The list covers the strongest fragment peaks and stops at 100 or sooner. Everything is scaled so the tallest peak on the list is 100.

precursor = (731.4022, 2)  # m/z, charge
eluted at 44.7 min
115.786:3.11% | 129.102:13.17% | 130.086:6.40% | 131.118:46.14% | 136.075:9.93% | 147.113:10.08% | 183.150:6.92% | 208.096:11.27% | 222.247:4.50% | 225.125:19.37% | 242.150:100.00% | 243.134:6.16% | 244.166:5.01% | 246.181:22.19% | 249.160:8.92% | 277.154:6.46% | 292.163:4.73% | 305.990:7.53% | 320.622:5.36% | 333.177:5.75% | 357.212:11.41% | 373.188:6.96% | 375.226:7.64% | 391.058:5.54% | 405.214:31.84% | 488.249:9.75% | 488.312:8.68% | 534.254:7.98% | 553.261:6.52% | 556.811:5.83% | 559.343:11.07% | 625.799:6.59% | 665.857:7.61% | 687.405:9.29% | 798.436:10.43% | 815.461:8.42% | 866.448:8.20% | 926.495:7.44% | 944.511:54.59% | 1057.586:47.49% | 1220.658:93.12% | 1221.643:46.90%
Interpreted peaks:
ion	m/z
y1-H2O	129.102
y1-NH3	130.086
imm. Y	136.075
y1	147.113
b2-NH3	225.125
b2	242.150
int. LE	243.134
y2	246.181
int. YL-CO	249.160
int. YL	277.154
y3-H2O	357.212
y3	375.226
b3	405.214
y4	488.312
int. QYLE	534.254
y5	559.343
y11-H2O++	665.857
y6	687.405
y7-NH3	798.436
y7	815.461
y8-H2O	926.495
y8	944.511
y9	1057.586
y10	1220.658
Match: LQYLEQQALEVK, very strong, 99%
Chemical formula: C66H108N16O21
Monoisotopic mass: 1460.7875 Da
Bond coverage: 10 of 11
Residues the ladder does not order: L1-Q2

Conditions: The biological source of the sample is Homo sapiens. Tandem mass spectra were obtained by HCD.